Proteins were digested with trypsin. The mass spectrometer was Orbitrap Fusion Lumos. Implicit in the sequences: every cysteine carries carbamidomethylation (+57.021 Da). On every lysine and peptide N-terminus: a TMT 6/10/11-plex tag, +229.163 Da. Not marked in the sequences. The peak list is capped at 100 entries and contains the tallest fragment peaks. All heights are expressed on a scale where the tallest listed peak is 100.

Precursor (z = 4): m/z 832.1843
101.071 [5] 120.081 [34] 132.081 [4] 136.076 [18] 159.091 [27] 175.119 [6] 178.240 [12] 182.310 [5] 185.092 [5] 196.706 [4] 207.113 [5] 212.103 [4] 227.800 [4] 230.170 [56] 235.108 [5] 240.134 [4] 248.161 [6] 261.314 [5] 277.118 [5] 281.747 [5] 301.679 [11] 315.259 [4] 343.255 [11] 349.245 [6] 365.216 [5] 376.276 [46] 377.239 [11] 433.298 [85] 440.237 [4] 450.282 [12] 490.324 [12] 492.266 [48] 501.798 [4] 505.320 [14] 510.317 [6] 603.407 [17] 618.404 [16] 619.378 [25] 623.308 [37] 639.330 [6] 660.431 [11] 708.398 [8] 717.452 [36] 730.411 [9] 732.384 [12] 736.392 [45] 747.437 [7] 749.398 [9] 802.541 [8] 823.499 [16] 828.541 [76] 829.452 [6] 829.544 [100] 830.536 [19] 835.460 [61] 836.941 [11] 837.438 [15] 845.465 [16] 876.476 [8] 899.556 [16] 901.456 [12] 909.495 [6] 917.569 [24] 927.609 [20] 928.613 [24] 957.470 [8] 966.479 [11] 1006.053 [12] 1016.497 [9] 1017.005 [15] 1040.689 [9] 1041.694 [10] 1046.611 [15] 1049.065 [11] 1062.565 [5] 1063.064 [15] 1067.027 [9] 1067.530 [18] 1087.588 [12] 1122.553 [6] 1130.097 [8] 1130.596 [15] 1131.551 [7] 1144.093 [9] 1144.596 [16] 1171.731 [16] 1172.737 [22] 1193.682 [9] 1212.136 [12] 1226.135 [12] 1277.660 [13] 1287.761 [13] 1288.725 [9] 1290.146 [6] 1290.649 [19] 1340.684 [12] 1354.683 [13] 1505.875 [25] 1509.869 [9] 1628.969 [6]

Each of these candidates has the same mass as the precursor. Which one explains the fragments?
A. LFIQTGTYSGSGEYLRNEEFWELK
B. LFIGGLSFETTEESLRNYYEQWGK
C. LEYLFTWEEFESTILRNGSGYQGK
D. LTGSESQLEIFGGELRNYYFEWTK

B; LFIGGLSFETTEESLRNYYEQWGK.

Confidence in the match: confident, 99%
Peaks accounted for:
* 376.276 = y(1)
* 433.298 = y(2)
* 619.378 = y(3)
* 747.437 = y(4)
* 876.476 = y(5)
* 836.941 = y(11)++
* 901.456 = y(12)++
* 1016.497 = y(14)++
* 1067.027 = y(15)++
* 1131.551 = y(16)++
* 343.255 = b(1)
* 490.324 = b(2)
* 603.407 = b(3)
* 660.431 = b(4)
* 717.452 = b(5)
* 830.536 = b(6)
* 917.569 = b(7)
* 1193.682 = b(9)
* 1062.565 = b(17)++
* 1144.093 = b(18)++
* 1290.146 = b(20)++
* 301.679 = y(3)-NH3++
* 730.411 = y(4)-NH3
* 957.470 = y(13)-NH3++
* 1122.553 = y(16)-H2O++
* 899.556 = b(7)-H2O
* 315.259 = a(1)
* 802.541 = a(6)
* 101.071 = immonium Q
* 120.081 = immonium F
* 136.076 = immonium Y
* 159.091 = immonium W
* 230.170 = intact tag
* 837.438 = y(11)++ isotope
* 1017.005 = y(14)++ isotope
* 1067.530 = y(15)++ isotope
* 1144.596 = b(18)++ isotope